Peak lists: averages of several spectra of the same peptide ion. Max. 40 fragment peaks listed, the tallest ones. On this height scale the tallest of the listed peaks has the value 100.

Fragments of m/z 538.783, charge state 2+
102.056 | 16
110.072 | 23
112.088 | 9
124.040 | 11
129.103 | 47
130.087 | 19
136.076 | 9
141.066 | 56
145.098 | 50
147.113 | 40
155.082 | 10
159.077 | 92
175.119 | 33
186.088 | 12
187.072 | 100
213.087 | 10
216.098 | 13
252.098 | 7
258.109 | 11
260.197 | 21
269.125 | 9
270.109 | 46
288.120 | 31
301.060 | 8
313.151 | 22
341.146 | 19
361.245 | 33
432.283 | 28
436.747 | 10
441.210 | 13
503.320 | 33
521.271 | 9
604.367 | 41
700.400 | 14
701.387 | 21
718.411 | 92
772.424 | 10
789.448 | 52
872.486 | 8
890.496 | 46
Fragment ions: {"102.056": "imm. E", "129.103": "y1-H2O", "130.087": "y1-NH3", "147.113": "y1", "159.077": "a2", "186.088": "internal AN", "187.072": "b2", "216.098": "internal NT", "260.197": "y2", "270.109": "b3-H2O", "288.120": "b3", "341.146": "b4-H2O", "361.245": "y3", "432.283": "y4", "436.747": "y9-H2O²⁺", "503.320": "y5", "604.367": "y6", "700.400": "y7-H2O", "701.387": "y7-NH3", "718.411": "y7", "772.424": "y8-NH3", "789.448": "y8", "872.486": "y9-H2O", "890.496": "y9"}
Peptide call: GETANTAATLK [firm]
Elemental formula: C44H77N13O18
Theoretical neutral mass: 1075.5510 Da
Share of listed intensity explained: 74%
Bonds covered: 9 of 10
Residues the ladder does not order: G1-E2

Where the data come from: Species sampled: Escherichia coli. The fragmentation method was HCD.